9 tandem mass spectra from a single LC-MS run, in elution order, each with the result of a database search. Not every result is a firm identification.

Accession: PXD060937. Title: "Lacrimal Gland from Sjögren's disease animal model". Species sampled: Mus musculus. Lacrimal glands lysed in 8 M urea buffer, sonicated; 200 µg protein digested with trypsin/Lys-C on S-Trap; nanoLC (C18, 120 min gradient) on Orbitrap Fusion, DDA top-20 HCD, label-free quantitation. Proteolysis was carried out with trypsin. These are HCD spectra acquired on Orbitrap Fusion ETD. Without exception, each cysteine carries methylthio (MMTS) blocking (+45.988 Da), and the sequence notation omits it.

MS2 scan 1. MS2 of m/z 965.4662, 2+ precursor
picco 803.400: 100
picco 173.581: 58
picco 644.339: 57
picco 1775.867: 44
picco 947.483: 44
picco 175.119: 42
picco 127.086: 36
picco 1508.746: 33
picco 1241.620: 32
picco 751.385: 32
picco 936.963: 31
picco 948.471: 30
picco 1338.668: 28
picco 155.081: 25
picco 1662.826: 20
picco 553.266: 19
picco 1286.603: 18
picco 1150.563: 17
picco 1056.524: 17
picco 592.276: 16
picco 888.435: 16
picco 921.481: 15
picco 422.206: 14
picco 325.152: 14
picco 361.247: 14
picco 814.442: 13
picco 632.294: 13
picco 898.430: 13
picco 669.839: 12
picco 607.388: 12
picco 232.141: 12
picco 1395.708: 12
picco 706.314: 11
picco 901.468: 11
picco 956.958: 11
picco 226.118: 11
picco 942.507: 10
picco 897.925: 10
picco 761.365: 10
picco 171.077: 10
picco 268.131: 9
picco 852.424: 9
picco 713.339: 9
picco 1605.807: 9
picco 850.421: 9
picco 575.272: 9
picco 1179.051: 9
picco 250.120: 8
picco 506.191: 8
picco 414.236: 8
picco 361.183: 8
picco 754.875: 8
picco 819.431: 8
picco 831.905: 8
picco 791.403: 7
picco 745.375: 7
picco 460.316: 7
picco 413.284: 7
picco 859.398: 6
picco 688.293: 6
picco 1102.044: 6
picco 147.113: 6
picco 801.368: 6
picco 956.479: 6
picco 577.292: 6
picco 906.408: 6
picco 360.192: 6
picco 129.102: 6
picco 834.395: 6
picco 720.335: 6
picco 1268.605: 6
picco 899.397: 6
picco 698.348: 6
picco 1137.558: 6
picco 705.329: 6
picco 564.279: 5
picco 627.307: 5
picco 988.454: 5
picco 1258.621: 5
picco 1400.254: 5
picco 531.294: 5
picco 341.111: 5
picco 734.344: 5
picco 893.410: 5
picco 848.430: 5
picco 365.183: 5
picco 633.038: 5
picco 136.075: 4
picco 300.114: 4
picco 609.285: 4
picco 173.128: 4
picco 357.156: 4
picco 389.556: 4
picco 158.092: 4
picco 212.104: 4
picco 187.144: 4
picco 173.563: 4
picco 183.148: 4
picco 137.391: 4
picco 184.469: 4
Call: GPP(ox)GPP(ox)GPP(ox)GEQGLP(ox)GIEGR (0.75)
Precursor neutral mass: 1928.918 Da
Matched peaks: 127.086 a2, 155.081 b2, 158.092 y1-NH3, 171.077 P(ox)G internal, 175.119 y1, 232.141 y2, 250.120 b3-H2O, 268.131 b3, 325.152 b4, 361.183 y3, 365.183 PP(ox)GP internal, 422.206 b5, 531.294 y5, 564.279 a7, 592.276 b7, 627.307 y6-NH3, 644.339 y6, 669.839 y13(2+), 698.348 y14(2+), 754.875 y15(2+), 803.400 y16(2+), 814.442 y8, 831.905 y17(2+), 859.398 b10, 888.435 y18(2+), 936.963 y19(2+), 942.507 y9, 956.479 p-H2O(2+), 956.958 p-NH3(2+), 988.454 b11, 1241.620 y12, 1258.621 a14, 1268.605 b14-H2O, 1286.603 b14, 1338.668 y13, 1395.708 y14, 1508.746 y15, 1605.807 y16, 1662.826 y17, 1775.867 y18

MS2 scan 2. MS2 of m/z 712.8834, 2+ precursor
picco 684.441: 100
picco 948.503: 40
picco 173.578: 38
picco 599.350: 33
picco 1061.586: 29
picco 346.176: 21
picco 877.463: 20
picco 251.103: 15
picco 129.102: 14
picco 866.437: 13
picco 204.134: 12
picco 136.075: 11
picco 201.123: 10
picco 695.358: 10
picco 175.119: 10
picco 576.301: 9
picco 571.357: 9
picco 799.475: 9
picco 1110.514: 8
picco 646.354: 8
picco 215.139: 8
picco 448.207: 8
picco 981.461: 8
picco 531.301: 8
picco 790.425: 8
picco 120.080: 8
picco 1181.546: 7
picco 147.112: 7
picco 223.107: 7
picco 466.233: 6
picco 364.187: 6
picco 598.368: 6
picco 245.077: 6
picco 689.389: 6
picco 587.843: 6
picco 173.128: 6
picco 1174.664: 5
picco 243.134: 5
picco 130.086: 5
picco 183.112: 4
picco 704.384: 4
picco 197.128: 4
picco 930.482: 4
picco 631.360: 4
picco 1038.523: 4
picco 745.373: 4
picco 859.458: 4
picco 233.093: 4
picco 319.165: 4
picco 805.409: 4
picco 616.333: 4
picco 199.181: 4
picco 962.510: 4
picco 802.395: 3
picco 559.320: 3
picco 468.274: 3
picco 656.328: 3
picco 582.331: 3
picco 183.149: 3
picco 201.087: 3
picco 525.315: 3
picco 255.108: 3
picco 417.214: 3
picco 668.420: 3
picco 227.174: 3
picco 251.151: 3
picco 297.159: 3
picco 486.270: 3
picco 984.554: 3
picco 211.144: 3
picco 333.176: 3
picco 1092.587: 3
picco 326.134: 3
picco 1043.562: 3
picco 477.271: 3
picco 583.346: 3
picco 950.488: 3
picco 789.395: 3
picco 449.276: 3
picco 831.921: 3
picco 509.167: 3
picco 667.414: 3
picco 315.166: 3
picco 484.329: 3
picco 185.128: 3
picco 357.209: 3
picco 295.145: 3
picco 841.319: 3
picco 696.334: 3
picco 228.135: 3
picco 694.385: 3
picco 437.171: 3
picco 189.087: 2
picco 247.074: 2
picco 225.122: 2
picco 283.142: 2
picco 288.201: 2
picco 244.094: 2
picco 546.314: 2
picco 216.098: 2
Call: YSILASTLKDEGK (0.99)
Matched intensity: 38%
Precursor neutral mass: 1423.752 Da
Termini: one end was not made by the enzyme
Matched peaks: 129.102 y1-H2O, 130.086 y1-NH3, 136.075 Imm-Y, 147.112 y1, 204.134 y2, 223.107 a2, 233.093 b2-H2O, 251.103 b2, 315.166 y3-H2O, 333.176 y3, 346.176 b3-H2O, 364.187 b3, 448.207 y4, 449.276 a4, 466.233 y9-NH3(2+), 477.271 b4, 531.301 y10(2+), 576.301 y5, 587.843 y11(2+), 631.360 y12(2+), 689.389 y6, 704.384 p-NH3(2+), 790.425 y7, 859.458 y8-H2O, 877.463 y8, 930.482 y9-H2O, 948.503 y9, 1043.562 y10-H2O, 1061.586 y10, 1092.587 b10, 1174.664 y11

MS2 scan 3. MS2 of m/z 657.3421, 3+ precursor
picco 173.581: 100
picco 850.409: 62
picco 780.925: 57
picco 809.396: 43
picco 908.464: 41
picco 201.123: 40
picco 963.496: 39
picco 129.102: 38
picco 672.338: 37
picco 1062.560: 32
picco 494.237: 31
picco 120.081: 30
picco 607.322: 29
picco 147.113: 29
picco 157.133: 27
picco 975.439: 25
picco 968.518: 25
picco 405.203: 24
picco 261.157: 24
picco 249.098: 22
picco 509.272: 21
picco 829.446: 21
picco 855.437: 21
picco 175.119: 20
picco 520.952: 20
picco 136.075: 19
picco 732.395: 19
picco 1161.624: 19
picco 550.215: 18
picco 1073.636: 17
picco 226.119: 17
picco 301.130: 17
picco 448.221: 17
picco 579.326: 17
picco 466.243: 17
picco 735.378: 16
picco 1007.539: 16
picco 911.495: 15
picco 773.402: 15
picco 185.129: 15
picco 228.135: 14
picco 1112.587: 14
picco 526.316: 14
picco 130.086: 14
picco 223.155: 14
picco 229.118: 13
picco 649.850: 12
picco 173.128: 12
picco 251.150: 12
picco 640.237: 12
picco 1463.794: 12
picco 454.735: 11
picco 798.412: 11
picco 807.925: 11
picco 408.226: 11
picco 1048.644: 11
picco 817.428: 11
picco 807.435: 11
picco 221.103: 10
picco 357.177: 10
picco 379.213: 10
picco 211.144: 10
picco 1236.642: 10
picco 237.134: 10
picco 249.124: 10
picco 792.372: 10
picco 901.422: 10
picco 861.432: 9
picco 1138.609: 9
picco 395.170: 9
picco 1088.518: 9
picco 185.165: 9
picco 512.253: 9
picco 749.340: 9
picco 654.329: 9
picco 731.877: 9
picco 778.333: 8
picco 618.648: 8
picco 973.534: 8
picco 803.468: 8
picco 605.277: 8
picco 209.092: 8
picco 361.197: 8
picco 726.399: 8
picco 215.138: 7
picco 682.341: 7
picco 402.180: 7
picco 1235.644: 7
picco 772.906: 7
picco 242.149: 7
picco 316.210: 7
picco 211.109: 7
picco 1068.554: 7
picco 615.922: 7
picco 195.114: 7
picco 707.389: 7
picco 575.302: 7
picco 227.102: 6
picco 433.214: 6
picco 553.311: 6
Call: VEQHIQDIVVHYTFNK (0.99)
Matched intensity: 52%
Precursor neutral mass: 1969.004 Da
Termini: one end was not made by the enzyme
Matched peaks: 120.081 Imm-F, 129.102 y1-H2O, 130.086 y1-NH3, 136.075 Imm-Y, 147.113 y1, 201.123 a2, 211.109 b2-H2O, 223.155 HI-CO internal, 229.118 b2, 237.134 VH internal, 242.149 IQ internal, 249.124 TF internal, 251.150 HI internal, 261.157 y2, 301.130 HY internal, 357.177 b3, 395.170 EQH internal, 402.180 HYT internal, 405.203 y6(2+), 408.226 y3, 454.735 y7(2+), 466.243 a4, 494.237 b4, 509.272 y4, 579.326 a5, 607.322 b5, 649.850 b11(2+), 654.329 y5-H2O, 672.338 y5, 707.389 a6, 735.378 b6, 772.906 b13-H2O(2+), 792.372 y6-NH3, 798.412 y13-H2O(2+), 807.435 y13(2+), 809.396 y6, 850.409 b7, 855.437 b14(2+), 908.464 y7, 963.496 b8, 1007.539 y8, 1062.560 b9, 1161.624 b10, 1235.644 y10, 1236.642 y10 13C

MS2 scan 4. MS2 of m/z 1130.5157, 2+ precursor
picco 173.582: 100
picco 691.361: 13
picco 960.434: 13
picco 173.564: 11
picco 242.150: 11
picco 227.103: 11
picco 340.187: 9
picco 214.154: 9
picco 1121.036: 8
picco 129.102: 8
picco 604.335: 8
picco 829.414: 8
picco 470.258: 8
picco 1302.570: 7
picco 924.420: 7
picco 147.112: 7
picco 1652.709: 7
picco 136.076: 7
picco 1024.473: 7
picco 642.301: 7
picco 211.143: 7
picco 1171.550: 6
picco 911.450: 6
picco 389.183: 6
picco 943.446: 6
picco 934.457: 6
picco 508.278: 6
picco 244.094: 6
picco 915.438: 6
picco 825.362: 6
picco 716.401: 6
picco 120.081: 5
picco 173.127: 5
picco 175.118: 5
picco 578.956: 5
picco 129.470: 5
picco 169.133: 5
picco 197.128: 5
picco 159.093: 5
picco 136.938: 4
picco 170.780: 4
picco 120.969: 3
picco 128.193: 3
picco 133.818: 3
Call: QLLDQGSSQCYDALSSELQK isolated at M+1 (0.90)
Matched intensity: 22%
Precursor neutral mass: 2259.017 Da (M+1 peak)
Matched peaks: 129.102 y1-H2O, 136.076 Imm-Y, 147.112 y1, 214.154 a2, 242.150 b2, 470.258 b4, 604.335 y5, 691.361 y6, 829.414 b8, 1302.570 y11

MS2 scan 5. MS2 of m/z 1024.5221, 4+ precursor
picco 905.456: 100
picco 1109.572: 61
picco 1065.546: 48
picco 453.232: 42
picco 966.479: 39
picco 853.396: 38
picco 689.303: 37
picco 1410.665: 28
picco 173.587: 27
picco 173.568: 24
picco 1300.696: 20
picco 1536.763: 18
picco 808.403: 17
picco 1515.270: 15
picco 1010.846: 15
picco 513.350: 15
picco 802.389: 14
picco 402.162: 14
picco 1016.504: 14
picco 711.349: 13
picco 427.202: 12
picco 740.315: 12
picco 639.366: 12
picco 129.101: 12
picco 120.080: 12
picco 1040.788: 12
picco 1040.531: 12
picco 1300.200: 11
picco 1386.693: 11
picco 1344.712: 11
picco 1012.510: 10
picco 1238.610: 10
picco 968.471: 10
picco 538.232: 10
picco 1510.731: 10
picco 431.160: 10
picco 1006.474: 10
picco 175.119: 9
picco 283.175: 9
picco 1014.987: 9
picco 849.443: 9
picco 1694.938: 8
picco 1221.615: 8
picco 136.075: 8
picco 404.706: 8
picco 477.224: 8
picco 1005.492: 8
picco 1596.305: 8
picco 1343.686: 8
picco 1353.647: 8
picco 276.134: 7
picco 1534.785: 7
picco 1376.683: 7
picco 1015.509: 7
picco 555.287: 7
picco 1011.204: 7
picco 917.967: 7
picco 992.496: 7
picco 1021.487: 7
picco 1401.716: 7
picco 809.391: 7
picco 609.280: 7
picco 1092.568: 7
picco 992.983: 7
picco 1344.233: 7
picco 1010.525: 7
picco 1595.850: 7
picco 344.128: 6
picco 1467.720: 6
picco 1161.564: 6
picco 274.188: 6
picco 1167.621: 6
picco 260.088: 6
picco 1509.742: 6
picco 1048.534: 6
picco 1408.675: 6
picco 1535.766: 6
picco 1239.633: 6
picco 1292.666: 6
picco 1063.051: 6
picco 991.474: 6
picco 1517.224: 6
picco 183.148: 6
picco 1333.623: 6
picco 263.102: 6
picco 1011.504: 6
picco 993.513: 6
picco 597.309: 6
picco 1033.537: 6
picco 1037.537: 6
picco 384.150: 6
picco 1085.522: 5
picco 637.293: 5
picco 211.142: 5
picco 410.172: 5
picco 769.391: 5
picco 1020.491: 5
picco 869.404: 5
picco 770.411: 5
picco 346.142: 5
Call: no reliable match
Precursor neutral mass: 4094.059 Da

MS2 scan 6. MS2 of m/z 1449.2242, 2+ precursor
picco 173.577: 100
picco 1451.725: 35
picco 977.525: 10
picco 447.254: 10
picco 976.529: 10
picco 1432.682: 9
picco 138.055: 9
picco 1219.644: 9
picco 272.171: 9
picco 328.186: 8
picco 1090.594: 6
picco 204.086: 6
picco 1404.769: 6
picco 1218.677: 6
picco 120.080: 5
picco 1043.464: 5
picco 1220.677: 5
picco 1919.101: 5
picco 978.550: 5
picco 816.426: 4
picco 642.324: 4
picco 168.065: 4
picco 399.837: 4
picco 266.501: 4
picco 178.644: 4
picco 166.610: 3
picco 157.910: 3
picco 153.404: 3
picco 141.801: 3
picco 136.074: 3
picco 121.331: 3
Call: LVDISYGGEN(deam)GFNQAIELSTEVLSNVK (0.25); else LVDISYGGENGFN(deam)QAIELSTEVLSNVK (0.05); else LVDISYGGENGFNQAIELSTEVLSN(deam)VK (0.05)
Precursor neutral mass: 2896.434 Da
Matched peaks for the first candidate: 120.080 Imm-F, 136.074 Imm-Y, 328.186 b3, 447.254 y4, 976.529 y9, 977.525 y9 13C, 1218.677 y11

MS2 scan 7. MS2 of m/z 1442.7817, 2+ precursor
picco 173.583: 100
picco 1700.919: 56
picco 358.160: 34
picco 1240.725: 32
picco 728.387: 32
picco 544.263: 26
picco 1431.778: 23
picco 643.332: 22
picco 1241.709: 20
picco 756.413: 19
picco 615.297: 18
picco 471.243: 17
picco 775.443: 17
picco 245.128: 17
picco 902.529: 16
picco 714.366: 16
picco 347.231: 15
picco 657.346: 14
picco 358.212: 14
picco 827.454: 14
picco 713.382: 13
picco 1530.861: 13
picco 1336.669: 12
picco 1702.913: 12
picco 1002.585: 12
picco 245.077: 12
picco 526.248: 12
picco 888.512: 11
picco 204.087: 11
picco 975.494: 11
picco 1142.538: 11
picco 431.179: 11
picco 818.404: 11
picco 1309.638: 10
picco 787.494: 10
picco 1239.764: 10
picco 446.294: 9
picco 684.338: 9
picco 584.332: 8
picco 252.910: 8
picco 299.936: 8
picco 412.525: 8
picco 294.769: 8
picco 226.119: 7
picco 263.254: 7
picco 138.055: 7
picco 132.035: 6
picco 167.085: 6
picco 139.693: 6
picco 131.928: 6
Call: VLVDTDIAPFIPDFTPLQN(deam)EVLVSLK (0.90)
Matched intensity: 27%
Precursor neutral mass: 2883.549 Da
Matched peaks: 347.231 y3, 358.212 PFI internal, 431.179 VDTD internal, 446.294 y4, 643.332 b6, 756.413 b7, 787.494 y7, 827.454 b8, 902.529 y8, 1240.725 y11, 1700.919 y15

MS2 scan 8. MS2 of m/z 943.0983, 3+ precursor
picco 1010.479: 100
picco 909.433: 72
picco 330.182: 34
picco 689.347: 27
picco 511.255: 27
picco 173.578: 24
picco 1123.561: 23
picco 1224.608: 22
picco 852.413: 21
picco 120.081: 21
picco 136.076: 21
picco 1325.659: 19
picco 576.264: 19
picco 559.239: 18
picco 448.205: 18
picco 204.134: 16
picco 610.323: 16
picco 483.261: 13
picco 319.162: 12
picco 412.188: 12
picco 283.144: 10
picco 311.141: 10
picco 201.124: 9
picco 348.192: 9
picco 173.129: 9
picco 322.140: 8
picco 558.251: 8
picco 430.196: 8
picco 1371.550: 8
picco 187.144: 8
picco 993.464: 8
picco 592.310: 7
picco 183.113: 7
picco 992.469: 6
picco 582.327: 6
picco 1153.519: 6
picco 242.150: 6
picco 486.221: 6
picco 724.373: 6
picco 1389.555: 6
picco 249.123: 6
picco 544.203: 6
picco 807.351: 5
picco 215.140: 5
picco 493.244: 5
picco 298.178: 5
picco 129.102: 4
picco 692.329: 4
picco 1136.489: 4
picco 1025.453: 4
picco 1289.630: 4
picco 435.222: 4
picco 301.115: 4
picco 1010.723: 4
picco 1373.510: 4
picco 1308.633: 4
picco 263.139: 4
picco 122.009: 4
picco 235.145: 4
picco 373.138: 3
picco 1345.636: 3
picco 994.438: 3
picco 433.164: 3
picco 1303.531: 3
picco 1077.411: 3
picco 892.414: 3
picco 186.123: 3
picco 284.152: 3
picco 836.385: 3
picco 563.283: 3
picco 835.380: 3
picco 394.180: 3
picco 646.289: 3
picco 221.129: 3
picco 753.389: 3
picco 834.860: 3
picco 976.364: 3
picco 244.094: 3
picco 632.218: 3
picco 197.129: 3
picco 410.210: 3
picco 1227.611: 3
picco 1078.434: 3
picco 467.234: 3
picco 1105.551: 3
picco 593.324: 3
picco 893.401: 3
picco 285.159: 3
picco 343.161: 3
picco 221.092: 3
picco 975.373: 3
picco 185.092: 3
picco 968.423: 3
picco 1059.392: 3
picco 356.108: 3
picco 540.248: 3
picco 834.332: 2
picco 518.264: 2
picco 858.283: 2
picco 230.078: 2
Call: VTFYVNEN(deam)GQCSLTTITGYLQEDGK (0.95)
Matched intensity: 84%
Precursor neutral mass: 2826.273 Da
Matched peaks: 120.081 Imm-F, 129.102 y1-H2O, 136.076 Imm-Y, 173.129 a2, 183.113 b2-H2O, 186.123 y2-H2O, 187.144 LT-CO internal, 197.129 LT-H2O internal, 201.124 b2, 204.134 y2, 215.140 LT internal, 221.092 GY internal, 221.129 TF-CO internal, 235.145 YV-CO internal, 242.150 LQ internal, 244.094 NE internal, 249.123 TF internal, 263.139 YV internal, 283.144 FY-CO internal, 301.115 N(deam)GQ internal, 311.141 FY internal, 319.162 y3, 322.140 TGY internal, 330.182 b3-H2O, 343.161 VNE internal, 348.192 b3, 373.138 QED internal, 394.180 TFY-H2O internal, 410.210 FYV internal, 412.188 TFY internal, 430.196 y4-H2O, 435.222 ITGY internal, 448.205 y4, 483.261 a4, 486.221 LQED internal, 493.244 b4-H2O, 511.255 b4, 558.251 y5-H2O, 559.239 y5-NH3, 576.264 y5, 582.327 a5, 592.310 b5-H2O, 610.323 b5, 689.347 y6, 724.373 b6, 835.380 y7-NH3, 836.385 b7-NH3, 852.413 y7, 892.414 y8-NH3, 893.401 y16-NH3(2+), 909.433 y8, 992.469 y9-H2O, 993.464 y9-H2O 13C, 1010.479 y9, 1025.453 b9, 1105.551 y10-H2O, 1123.561 y10, 1136.489 b10-NH3, 1153.519 b10, 1224.608 y11, 1308.633 y12-NH3, 1325.659 y12, 1389.555 b12

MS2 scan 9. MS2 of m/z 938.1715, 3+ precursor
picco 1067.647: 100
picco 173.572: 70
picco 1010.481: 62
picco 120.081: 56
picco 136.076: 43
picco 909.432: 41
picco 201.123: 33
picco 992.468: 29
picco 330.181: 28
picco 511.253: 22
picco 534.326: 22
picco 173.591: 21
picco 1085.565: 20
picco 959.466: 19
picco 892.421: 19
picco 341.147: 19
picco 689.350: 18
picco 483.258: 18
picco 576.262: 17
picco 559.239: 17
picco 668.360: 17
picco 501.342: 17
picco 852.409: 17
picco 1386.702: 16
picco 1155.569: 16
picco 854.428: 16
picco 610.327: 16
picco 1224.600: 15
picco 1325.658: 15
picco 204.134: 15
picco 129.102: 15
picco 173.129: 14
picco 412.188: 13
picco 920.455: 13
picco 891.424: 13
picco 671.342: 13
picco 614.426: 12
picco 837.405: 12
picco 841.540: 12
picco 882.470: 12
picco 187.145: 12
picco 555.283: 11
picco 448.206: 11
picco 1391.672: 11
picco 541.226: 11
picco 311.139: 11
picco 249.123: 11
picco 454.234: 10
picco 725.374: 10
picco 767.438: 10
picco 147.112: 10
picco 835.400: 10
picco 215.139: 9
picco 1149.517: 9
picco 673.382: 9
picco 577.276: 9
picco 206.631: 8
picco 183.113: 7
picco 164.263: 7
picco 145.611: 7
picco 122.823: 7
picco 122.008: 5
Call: DIPN(deam)GATLLVGGFGLCGIPENLIGALLK (0.50); else DIPNGATLLVGGFGLCGIPENLIGALLK isolated at M+1 (0.10)
Precursor neutral mass: 2811.493 Da
Matched peaks for the first candidate: 120.081 Imm-F, 129.102 y1-H2O, 147.112 y1, 187.145 y3(2+), 201.123 a2, 341.147 PEN internal, 454.234 IPEN internal, 501.342 y5, 534.326 y10(2+), 614.426 y6, 841.540 y8, 1067.647 y10